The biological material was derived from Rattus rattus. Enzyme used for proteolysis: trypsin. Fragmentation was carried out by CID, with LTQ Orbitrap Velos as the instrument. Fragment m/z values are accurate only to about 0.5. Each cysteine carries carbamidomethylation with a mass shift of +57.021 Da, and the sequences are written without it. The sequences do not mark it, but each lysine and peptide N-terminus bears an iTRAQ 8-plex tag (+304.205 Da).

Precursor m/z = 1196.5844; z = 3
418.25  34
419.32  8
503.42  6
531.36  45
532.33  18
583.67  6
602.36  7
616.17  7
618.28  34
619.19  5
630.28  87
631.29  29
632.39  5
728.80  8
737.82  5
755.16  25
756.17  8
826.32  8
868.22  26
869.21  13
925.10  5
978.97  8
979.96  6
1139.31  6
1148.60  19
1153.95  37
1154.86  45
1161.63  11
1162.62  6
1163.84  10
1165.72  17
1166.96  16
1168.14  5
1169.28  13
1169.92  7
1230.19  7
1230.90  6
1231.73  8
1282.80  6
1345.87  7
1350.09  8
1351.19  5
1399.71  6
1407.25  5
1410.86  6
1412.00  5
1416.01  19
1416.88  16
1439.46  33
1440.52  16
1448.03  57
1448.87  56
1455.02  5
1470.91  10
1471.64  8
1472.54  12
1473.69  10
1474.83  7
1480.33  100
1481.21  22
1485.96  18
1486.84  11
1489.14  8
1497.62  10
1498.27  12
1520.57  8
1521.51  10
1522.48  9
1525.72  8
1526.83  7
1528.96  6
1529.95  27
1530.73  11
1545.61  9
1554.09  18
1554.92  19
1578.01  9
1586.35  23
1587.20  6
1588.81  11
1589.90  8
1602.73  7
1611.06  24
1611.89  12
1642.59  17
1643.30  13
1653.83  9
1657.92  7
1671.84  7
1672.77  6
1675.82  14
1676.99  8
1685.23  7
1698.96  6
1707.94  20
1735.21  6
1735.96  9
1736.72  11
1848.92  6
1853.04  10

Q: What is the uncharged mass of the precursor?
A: It is 3586.731 Da, since (m/z − 1.00728) × 3 gives that value.

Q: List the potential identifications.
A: LLVPVM[+15.9949]NDCYTLLFDQDTNM[+15.9949]LHSIQDR
Posterior probability: 0.99

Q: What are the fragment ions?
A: 618.28 -> y5+, 755.16 -> y6+, 1588.81 -> y13+, 1848.92 -> y15+, 925.10 -> y15++, 630.28 -> b3+, 1525.72 -> b10+, 1853.04 -> b13+, 1230.19 -> b18++, 1485.96 -> b22++, 503.42 -> a2+, 602.36 -> a3+, 418.25 -> y3+ or b1+, 531.36 -> y4+ or b2+, 868.22 -> y14++ or y7+, 619.19 -> y5+ isotope, 631.29 -> b3+ isotope, 756.17 -> y6+ isotope, 1526.83 -> b10+ isotope, 1589.90 -> y13+ isotope

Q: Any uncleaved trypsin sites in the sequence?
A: Missed sites: 0.